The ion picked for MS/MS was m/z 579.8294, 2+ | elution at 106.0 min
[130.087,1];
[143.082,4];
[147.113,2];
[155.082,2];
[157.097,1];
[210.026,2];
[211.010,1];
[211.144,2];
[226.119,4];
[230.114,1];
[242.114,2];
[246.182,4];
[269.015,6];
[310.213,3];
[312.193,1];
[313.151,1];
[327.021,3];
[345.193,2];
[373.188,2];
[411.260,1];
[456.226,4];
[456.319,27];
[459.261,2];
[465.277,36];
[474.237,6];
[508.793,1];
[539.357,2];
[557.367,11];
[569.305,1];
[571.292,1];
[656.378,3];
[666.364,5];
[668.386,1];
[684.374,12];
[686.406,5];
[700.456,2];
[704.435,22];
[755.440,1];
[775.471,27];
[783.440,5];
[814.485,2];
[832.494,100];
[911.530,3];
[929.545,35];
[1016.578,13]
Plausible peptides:
#1 [Carbamyl]-VSPGAFTPLVK [medium]
Ions assigned: 147.113: y1 | 246.182: y2 | 456.319: y4 | 557.367: y5 | 704.435: y6 | 775.471: y7 | 832.494: y8 | 929.545: y9 | 465.277: y9²⁺ | 1016.578: y10 | 508.793: y10²⁺ | 143.082: b1 | 230.114: b2 | 130.087: y1-NH3 | 539.357: y5-H2O | 814.485: y8-H2O | 911.530: y9-H2O | 155.082: internal PG | 211.144: internal PL | 226.119: internal PGA | 242.114: internal SPG | 310.213: internal PLV | 312.193: internal TPL | 313.151: internal SPGA | 373.188: internal PGAF | 411.260: internal TPLV | 459.261: internal FTPL | 474.237: internal PGAFT | 571.292: internal PGAFTP

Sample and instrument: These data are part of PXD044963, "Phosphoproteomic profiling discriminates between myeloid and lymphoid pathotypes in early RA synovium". Sample from Homo sapiens. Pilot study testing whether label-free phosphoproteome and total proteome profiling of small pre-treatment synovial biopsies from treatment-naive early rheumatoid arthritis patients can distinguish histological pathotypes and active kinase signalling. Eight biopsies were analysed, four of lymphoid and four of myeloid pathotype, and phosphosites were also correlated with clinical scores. Sample details: material: synovial tissue biopsy; clinical group: rheumatoid arthritis, myeloid pathotype; treatment: none (treatment-naive); extract: total proteome. Enzyme: trypsin. Spectra from Q Exactive.